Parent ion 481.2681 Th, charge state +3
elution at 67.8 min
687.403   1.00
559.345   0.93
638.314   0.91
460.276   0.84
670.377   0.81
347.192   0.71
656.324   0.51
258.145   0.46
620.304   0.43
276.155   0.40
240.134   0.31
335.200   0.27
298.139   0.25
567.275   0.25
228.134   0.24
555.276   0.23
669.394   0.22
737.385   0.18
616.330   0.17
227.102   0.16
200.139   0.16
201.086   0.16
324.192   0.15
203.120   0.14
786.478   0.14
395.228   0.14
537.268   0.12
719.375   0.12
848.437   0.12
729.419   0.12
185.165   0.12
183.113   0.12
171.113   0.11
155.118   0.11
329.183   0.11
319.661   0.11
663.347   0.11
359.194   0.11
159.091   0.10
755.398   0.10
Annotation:
171.113 → internal-AV
200.139 → internal-VQ-CO
201.086 → internal-EA
227.102 → internal-PE
228.134 → internal-VQ
240.134 → b2-H2O
258.145 → b2
276.155 → y2
298.139 → internal-PEA
319.661 → b6-H2O++
329.183 → y3-H2O
335.200 → y6-H2O++
347.192 → y3
359.194 → b3
460.276 → y4
559.345 → y5
567.275 → b5-H2O
638.314 → b6-H2O
656.324 → b6
669.394 → y6-H2O
670.377 → y6-NH3
687.403 → y6
737.385 → b7-H2O
755.398 → b7
786.478 → y7
Best candidate: EKTPEAVQVLAEK, probability 99%
Modifications: none
Calculated monoisotopic mass: 1440.7824 Da
Mass error: +0.0 ppm
Explained intensity: 80%
Bonds covered: 8 of 12
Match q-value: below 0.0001
Protein: Uncharacterized protein aq_1873 (aq_1873, O67720)
Observed mass: 1440.782 Da
Residues the ladder does not order: E1-K2, P4-A6, E12-K13

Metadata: The sample analysed here came from Aquifex aeolicus. Experimental condition: strain: VF5; material: cells; medium: SME mineral medium with thiosulfate under H2/CO2; time: late exponential phase; extract: total protein extract (5% SDS), S-Trap digestion. Enzymatic digestion was performed using trypsin. Peptides were fragmented with HCD and the spectra were recorded on Q Exactive.